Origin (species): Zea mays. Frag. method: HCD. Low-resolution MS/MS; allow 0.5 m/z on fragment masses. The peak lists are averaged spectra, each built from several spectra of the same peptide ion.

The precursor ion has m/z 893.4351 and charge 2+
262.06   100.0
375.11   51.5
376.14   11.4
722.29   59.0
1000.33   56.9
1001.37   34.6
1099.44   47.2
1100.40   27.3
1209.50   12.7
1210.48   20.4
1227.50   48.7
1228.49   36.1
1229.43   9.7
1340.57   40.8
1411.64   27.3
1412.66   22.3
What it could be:
1. FNLALQVYDWMTER (prob. 0.99)
Share of listed intensity explained: 98%
Stretches of unproven order: F1-N2, Y8-D9, W10-R14
What each peak is: 722.29 = y5, 1000.33 = y7, 1099.44 = y8, 1227.50 = y9, 1340.57 = y10, 1411.64 = y11, 262.06 = b2, 375.11 = b3, 1209.50 = y9-18, 1210.48 = y9-17, 376.14 = b3 M+1, 1001.37 = y7 M+1, 1100.40 = y8 M+1, 1228.49 = y9 M+1, 1412.66 = y11 M+1